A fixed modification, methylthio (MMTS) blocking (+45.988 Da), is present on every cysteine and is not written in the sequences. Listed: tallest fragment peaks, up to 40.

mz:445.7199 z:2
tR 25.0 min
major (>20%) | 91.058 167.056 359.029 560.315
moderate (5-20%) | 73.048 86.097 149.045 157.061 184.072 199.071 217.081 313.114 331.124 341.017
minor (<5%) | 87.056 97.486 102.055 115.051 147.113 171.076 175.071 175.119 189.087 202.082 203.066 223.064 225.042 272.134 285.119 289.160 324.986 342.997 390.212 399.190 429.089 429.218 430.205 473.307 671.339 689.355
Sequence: GGSEIGTNR (99%)
Modifications: none
Precursor error: -0.1 ppm
Backbone bonds with an ion: 6 of 8
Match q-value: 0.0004
Peak annotations:
mz,ion
175.119,y(1)
289.160,y(2)
390.212,y(3)
560.315,y(5)
689.355,y(6)
115.051,b(2)
202.082,b(3)
331.124,b(4)
272.134,y(2)-NH3
429.218,y(4)-H2O
430.205,y(4)-NH3
671.339,y(6)-H2O
184.072,b(3)-H2O
313.114,b(4)-H2O
87.056,a(2)
86.097,L/I immonium
102.055,E immonium

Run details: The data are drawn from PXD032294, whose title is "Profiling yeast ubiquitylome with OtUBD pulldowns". The sample originates from Saccharomyces cerevisiae. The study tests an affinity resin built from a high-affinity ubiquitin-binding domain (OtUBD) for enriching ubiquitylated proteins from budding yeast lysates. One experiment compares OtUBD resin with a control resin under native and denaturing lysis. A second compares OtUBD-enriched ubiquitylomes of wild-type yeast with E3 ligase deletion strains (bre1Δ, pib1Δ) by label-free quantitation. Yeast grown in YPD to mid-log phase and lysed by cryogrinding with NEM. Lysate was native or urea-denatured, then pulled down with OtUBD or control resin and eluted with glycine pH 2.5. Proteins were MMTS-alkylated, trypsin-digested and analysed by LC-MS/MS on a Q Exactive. Enzymatic digestion was performed using trypsin. Analysis was carried out on Q Exactive.